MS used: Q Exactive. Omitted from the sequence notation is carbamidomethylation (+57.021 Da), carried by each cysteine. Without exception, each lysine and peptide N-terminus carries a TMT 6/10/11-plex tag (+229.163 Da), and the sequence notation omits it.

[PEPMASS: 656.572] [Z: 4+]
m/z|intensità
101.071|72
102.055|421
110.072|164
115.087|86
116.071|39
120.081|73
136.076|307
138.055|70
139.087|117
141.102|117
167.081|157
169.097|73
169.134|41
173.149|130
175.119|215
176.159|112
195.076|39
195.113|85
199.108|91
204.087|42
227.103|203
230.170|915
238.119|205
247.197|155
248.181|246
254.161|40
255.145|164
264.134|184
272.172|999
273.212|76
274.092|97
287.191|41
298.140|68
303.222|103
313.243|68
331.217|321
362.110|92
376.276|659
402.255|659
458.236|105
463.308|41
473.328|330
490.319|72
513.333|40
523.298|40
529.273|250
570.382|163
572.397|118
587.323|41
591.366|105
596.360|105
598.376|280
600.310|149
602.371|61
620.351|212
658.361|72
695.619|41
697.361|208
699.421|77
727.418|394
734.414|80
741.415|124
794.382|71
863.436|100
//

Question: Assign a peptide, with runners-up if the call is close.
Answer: TAPVEPPLRHS[Phospho]APPS[Phospho]PAAGEPR
Estimated probability: 99%

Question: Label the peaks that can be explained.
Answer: 272.172 = y2, 230.170 = cleaved tag, 402.255 = b2, 102.055 = imm E, 727.418 = b5, 331.217 = b1, 598.376 = b4, 529.273 = y5, 175.119 = y1, 697.361 = y7, 110.072 = imm H, 255.145 = y2-NH3, 570.382 = a4, 600.310 = y6, 458.236 = y4, 303.222 = a1, 863.436 = y9-H3PO4, 362.110 = internal PPS[Phospho], 734.414 = b12-H3PO4++, 699.421 = a5, 254.161 = y2-H2O